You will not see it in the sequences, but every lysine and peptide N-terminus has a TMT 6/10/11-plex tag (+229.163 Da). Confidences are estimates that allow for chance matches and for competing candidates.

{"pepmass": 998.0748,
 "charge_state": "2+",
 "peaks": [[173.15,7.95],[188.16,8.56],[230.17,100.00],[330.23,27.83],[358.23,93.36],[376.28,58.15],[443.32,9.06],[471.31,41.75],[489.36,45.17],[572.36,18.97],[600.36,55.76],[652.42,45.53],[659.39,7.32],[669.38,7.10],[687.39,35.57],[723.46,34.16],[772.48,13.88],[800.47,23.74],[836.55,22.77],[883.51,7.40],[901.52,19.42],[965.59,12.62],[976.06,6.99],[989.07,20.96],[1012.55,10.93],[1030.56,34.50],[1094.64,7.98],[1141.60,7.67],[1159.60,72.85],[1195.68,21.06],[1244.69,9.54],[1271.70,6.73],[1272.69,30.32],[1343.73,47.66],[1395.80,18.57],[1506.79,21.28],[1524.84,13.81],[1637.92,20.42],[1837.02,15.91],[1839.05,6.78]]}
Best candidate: QIESLTEELAYLK, probability 0.99
Modifications: only the fixed ones | Formula: C85[13C]8H153N17[15N]2O28 | Matched intensity: 95% | Backbone bonds with an ion: 12 of 12 | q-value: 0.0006 | Specificity: one end was not made by the enzyme
Peak identities: y1+ at 376.28 | y2+ at 489.36 | y3+ at 652.42 | y4+ at 723.46 | y5+ at 836.55 | y6+ at 965.59 | y7+ at 1094.64 | y8+ at 1195.68 | y10+ at 1395.80 | y11+ at 1524.84 | y12+ at 1637.92 | b1+ at 358.23 | b2+ at 471.31 | b3+ at 600.36 | b4+ at 687.39 | b5+ at 800.47 | b6+ at 901.52 | b7+ at 1030.56 | b8+ at 1159.60 | b9+ at 1272.69 | b10+ at 1343.73 | b11+ at 1506.79 | b4-H2O+ at 669.38 | b6-H2O+ at 883.51 | b7-H2O+ at 1012.55 | b8-H2O+ at 1141.60 | a1+ at 330.23 | a2+ at 443.32 | a3+ at 572.36 | a4+ at 659.39 | a5+ at 772.48 | a9+ at 1244.69 | prec-H2O++ at 989.07 | whole tag at 230.17

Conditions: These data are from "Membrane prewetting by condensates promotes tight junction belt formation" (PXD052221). The analysed material came from Canis lupus familiaris. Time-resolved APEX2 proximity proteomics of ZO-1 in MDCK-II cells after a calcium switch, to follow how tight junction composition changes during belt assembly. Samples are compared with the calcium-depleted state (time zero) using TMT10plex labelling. Experimental condition: strain: MDCK-II. Proteolysis was carried out with trypsin. Analysis was carried out on Orbitrap Fusion Lumos.